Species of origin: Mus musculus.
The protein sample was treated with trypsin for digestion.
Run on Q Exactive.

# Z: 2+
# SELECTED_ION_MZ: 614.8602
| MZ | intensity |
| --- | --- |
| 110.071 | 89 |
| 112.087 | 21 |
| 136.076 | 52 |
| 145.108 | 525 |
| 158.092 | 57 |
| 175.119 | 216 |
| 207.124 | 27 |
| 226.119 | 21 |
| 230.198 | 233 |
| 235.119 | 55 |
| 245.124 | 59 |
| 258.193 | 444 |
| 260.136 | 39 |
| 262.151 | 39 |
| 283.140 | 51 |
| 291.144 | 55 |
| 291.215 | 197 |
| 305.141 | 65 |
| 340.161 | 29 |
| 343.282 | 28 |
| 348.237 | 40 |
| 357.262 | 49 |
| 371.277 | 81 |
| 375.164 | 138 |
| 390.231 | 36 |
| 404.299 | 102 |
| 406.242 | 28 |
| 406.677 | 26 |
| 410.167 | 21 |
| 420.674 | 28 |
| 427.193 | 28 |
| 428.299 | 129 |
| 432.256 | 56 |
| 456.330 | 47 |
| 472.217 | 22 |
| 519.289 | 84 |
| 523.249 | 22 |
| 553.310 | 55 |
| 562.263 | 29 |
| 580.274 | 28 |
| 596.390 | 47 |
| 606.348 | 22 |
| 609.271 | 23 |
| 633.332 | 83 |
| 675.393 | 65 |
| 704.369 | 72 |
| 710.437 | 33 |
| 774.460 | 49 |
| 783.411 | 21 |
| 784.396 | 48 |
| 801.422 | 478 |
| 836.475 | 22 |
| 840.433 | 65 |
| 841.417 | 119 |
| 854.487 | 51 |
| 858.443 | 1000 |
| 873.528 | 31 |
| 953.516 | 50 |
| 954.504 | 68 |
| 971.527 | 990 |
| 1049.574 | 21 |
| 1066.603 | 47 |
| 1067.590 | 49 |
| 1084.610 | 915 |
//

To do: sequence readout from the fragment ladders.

In neutral form, the 2+ precursor at m/z 614.8602 has a mass of 1227.706 Da.

y series from the C-terminal end, starting value H2O + H+ (19.018):
y1 175.119: +156.101 = R
y2 262.151: +87.032 = S
y4 432.256: +170.105 = tentatively A + V, or G + L/I, order unknown
y5 519.289: +87.033 = S
y6 633.332: +114.043 = N
y7 704.369: +71.037 = A
y8 801.422: +97.053 = P
y9 858.443: +57.021 = G
y10 971.527: +113.084 = L/I
The last y ion falls 257.19 short of MH+, which corresponds to L/I with the terminal +144.10

b ladder, starting at 1.007 for a proton, read from the N-terminus:
b1 258.193: +257.186 = L/I with the terminal +144.10
b2 371.277: +113.084 = L/I
b3 428.299: +57.022 = G
b5 596.390: +168.091 = tentatively A + P, order unknown
b6 710.437: +114.047 = N
b8 854.487: +144.050 = tentatively G + S, order unknown
From the last b ion up to MH+ less water: 356.22 = a gap of unknown composition

The complement of y 432.256 lies 57.02 from b 854.487: G
The complement of y 262.151 lies 113.08 from b 854.487: L/I

The peptide comes out as (itraq4)-LLGPANSGLSR, calculated mass 1227.706 Da. The mass differences alone cannot distinguish L from I.

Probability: 0.99
Peak annotations:
  112.087 immonium R-17
  145.108 cleaved tag
  158.092 y1-17
  175.119 y1
  226.119 internal GPA
  230.198 a1
  245.124 y2-17
  258.193 b1
  262.151 y2
  283.140 internal PAN
  340.161 internal GPAN
  343.282 a2
  371.277 b2
  427.193 internal PANSG
  428.299 b3
  432.256 y4
  519.289 y5
  596.390 b5
  606.348 parent-17^2
  633.332 y6
  704.369 y7
  710.437 b6
  783.411 y8-18
  784.396 y8-17
  801.422 y8
  836.475 b8-18
  840.433 y9-18
  841.417 y9-17
  854.487 b8
  858.443 y9
  953.516 y10-18
  954.504 y10-17
  971.527 y10